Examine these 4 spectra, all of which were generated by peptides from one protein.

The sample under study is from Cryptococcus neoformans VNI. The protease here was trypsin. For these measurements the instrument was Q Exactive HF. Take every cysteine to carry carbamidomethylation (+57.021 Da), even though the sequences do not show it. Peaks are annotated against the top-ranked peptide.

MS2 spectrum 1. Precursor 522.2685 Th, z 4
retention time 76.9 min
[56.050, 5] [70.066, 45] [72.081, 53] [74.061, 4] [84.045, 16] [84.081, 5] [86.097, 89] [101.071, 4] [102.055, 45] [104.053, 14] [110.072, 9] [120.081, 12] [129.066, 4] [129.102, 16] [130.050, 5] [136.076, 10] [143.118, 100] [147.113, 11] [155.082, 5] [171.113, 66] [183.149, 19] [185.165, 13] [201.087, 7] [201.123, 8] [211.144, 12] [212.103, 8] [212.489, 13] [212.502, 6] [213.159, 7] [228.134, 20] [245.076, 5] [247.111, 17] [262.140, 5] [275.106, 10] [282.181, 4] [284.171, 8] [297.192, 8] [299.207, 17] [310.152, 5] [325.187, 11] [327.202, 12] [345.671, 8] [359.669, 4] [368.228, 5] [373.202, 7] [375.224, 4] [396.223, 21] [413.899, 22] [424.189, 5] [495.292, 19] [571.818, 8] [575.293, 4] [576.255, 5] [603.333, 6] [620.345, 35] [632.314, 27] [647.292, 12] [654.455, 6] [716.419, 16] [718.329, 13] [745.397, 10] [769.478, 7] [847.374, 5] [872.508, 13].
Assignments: 147.11 is y_1, 74.06 is y_1++, 284.17 is y_2, 575.29 is y_4, 632.31 is y_5, 745.40 is y_6, 373.20 is y_6++, 571.82 is y_11++, 620.35 is y_12++, 413.90 is y_12+++, 129.07 is b_2, 576.26 is b_5, 647.29 is b_6, 718.33 is b_7, 359.67 is b_7++, 847.37 is b_8, 424.19 is b_8++, 129.10 is y_1-H2O, 101.07 is a_2, 143.12 is internal-GL-CO, 155.08 is internal-PG, 171.11 is internal-GL, 185.17 is internal-VL-CO, 201.09 is internal-AE, 212.10 is internal-PGG, 213.16 is internal-VL, 228.13 is internal-GGL, 325.19 is internal-PGGL, 396.22 is internal-PGGLA, 495.29 is internal-PGGLAV, 70.07 is Imm-P, 72.08 is Imm-V, 84.05 is Imm-E-H2O, 84.08 is Imm-K-NH3, 86.10 is Imm-L/I, 102.06 is Imm-E, 110.07 is Imm-H, 120.08 is Imm-F, 136.08 is Imm-Y
Proposed peptides:
- AGYHFAAEPGGLAVLGYQHK | high, 99%

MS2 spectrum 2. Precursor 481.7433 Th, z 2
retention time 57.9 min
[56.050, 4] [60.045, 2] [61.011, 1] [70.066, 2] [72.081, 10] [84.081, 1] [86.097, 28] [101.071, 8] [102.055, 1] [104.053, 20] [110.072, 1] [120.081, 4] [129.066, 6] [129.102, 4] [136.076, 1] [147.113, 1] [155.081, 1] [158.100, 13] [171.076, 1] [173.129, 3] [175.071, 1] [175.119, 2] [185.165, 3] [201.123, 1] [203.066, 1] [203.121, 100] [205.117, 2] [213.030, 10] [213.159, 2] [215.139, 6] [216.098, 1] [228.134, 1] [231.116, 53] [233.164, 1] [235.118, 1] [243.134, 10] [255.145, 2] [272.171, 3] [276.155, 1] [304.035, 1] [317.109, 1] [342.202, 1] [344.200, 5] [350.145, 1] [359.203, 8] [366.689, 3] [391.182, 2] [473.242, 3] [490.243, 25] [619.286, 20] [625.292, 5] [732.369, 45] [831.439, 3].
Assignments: 175.12 is y_1, 272.17 is y_2, 359.20 is y_3, 490.24 is y_4, 619.29 is y_5, 732.37 is y_6, 366.69 is y_6++, 831.44 is y_7, 231.12 is b_2, 344.20 is b_3, 473.24 is b_4, 255.15 is y_2-NH3, 203.12 is a_2, 185.17 is internal-VL-CO, 213.16 is internal-VL, 215.14 is internal-LE-CO, 243.13 is internal-LE, 342.20 is internal-VLE, 60.05 is Imm-S, 70.07 is Imm-P, 72.08 is Imm-V, 86.10 is Imm-L/I, 102.06 is Imm-E, 104.05 is Imm-M
Proposed peptides:
- MVLEMSPR | high, 99%

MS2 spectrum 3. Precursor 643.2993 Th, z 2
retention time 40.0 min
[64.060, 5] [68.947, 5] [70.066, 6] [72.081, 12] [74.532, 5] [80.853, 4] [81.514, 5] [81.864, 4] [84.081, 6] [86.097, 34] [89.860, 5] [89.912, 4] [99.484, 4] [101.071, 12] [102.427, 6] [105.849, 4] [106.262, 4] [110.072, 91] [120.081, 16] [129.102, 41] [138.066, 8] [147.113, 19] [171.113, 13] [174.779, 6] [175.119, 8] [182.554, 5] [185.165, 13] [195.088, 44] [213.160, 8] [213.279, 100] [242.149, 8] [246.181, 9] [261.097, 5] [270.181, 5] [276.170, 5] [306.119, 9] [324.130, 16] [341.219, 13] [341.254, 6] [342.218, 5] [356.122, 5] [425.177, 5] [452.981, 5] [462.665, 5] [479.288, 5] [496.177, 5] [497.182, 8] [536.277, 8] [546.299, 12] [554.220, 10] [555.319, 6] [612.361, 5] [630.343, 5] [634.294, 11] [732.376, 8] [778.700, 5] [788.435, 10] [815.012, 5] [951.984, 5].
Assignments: 175.12 is y_1, 546.30 is y_5, 732.38 is y_6, 195.09 is b_2, 324.13 is b_3, 425.18 is b_4, 554.22 is b_5, 306.12 is b_3-H2O, 634.29 is parent-H2O++, 86.10 is Imm-L/I, 110.07 is Imm-H
Proposed peptides:
- HGETEWSLNGR | high, 99%

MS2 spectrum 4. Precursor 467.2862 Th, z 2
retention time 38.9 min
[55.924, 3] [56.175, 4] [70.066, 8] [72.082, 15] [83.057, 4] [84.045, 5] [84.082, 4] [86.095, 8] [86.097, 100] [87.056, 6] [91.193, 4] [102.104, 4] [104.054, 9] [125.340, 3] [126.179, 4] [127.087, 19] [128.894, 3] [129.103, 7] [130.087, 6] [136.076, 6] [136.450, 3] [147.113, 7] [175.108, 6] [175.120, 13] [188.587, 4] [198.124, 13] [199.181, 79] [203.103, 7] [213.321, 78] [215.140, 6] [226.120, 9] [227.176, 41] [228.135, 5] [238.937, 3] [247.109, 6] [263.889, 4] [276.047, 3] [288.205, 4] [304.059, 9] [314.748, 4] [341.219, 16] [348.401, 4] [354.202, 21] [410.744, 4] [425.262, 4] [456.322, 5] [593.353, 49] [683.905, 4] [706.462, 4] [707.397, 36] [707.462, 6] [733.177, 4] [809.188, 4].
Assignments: 175.12 is y_1, 288.21 is y_2, 425.26 is y_3, 593.35 is y_5, 707.40 is y_6, 354.20 is y_6++, 410.74 is y_7++, 227.18 is b_2, 341.22 is b_3, 199.18 is a_2, 228.14 is internal-IN, 70.07 is Imm-P, 86.10 is Imm-L/I, 87.06 is Imm-N
Proposed peptides:
- LINPAHLR | high, 99%

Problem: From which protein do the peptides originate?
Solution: Phosphoglycerate mutase (CNAG_05892, J9VP01).

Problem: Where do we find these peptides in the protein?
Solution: HGETEWSLNGR (14-24), MVLEMSPR (40-47), LINPAHLR (54-61), AGYHFAAEPGGLAVLGYQHK (194-213).

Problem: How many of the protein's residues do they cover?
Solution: The covered part amounts to 47 of 234 residues (20%).